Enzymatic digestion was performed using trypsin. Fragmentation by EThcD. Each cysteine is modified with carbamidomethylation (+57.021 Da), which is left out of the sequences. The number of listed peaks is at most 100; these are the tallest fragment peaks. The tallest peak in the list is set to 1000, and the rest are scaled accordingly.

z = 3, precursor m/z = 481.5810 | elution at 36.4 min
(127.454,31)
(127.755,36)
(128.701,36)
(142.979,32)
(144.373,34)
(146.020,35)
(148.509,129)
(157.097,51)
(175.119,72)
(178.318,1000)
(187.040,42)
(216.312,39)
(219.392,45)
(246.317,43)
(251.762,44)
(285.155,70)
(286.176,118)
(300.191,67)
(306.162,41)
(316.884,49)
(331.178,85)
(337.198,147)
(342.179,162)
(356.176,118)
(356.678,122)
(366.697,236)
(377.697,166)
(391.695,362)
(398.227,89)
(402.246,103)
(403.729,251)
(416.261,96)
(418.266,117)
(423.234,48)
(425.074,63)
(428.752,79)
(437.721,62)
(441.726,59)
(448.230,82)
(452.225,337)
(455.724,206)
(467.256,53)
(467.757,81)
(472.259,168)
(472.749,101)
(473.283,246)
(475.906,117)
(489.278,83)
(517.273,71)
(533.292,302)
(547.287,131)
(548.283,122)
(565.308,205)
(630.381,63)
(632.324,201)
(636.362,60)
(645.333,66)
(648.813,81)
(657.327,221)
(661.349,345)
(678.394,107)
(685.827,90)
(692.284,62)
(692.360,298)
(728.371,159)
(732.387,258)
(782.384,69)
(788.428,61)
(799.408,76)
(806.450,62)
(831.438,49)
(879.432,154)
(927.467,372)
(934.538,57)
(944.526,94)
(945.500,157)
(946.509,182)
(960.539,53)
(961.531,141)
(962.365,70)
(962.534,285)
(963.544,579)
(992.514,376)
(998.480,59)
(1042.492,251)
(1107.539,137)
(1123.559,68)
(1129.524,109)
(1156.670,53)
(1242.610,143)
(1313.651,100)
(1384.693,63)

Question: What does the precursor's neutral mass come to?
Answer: That works out to 1441.721 Da: (m/z − 1.00728) × 3.

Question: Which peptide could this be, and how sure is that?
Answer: {"YRDLYAQDSIAK": 0.99}

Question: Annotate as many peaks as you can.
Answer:
331.18 → y6++
337.20 → c2
356.18 → b5++
366.70 → y7++
391.70 → b6++
402.25 → z4
418.27 → y4
448.23 → y8++
452.23 → c3
455.72 → b7++
475.91 → precursor-NH3+++
517.27 → z5
533.29 → y5
548.28 → b4
565.31 → c4
632.32 → z11++
645.33 → z6
648.81 → b11++
657.33 → c11++
661.35 → y6
728.37 → c5
732.39 → y7
782.38 → b6
799.41 → c6
879.43 → z8
927.47 → c7
992.51 → z9
1042.49 → c8
1107.54 → z10
1123.56 → y10
1129.52 → c9
1242.61 → c10
1313.65 → c11
Likely interfering peptide: GVQYVLQR (2+, m/z 481.77): b2 157.10, y1 175.12, b3 285.16, y3 416.26, b5 547.29, y5 678.39, b7 788.43, y6 806.45